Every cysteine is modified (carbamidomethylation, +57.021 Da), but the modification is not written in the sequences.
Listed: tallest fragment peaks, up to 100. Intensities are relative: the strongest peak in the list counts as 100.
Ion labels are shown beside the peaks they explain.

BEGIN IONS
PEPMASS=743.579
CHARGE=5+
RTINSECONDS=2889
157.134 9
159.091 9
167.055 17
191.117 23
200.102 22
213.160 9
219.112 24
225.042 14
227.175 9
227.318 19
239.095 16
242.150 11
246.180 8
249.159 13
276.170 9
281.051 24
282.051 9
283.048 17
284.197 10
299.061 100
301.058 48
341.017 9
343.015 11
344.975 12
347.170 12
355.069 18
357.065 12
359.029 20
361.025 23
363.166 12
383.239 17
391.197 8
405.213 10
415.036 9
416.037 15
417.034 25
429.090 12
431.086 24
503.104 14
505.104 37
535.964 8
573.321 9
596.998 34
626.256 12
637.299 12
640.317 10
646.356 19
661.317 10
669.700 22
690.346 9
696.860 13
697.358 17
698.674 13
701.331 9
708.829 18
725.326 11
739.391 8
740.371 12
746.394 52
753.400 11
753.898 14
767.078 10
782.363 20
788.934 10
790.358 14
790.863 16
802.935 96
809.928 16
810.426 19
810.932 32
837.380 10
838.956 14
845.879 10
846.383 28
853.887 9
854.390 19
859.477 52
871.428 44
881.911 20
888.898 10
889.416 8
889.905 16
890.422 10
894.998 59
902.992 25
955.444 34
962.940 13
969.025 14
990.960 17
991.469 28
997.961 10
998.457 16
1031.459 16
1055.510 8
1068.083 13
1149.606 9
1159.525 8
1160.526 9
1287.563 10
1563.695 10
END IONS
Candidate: no reliable match
Neutral mass: 3712.859 Da

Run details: Experimental condition: material: plasma. The protein sample was treated with trypsin for digestion. Fragmented using HCD.